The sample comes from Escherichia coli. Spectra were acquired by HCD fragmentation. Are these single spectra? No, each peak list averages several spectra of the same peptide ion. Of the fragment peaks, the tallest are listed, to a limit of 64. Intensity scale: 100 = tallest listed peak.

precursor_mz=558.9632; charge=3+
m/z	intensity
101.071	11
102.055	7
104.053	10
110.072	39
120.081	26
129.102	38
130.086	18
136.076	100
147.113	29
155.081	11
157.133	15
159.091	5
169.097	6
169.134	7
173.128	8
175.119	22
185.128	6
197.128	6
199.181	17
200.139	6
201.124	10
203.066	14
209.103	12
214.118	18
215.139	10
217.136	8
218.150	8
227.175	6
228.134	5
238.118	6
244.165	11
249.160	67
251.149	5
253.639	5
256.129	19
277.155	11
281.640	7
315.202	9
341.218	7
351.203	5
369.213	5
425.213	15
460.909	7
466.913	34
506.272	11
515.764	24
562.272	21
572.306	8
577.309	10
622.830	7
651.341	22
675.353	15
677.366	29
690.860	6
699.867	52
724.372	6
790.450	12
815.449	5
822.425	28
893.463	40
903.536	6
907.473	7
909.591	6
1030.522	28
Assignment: LYPGTLHAFLHYSR
ID confidence: confident
Modifications: none | Chemical formula: C80H115N21O19 | Calculated mass: 1673.8678 Da | Share of listed intensity explained: 64% | Bond coverage: 11 of 13 | Order not fixed by the main ion series: L1-Y2, Y12-S13
What each peak is: 110.072 (H immonium) | 120.081 (F immonium) | 136.076 (Y immonium) | 155.081 (int. PG) | 175.119 (y1) | 197.128 (int. TL-18) | 209.103 (int. HA) | 215.139 (int. TL) | 238.118 (int. PGT-18) | 249.160 (a2) | 251.149 (int. LH) | 256.129 (int. PGT) | 277.155 (b2) | 281.640 (y4^2) | 369.213 (int. PGTL) | 425.213 (y3) | 466.913 (y12^3) | 506.272 (int. PGTLH) | 515.764 (y8^2) | 562.272 (y4) | 572.306 (y9^2) | 577.309 (int. PGTLHA) | 622.830 (y10^2) | 651.341 (y11^2) | 675.353 (y5) | 690.860 (y12-18^2) | 699.867 (y12^2) | 822.425 (y6) | 893.463 (y7) | 1030.522 (y8)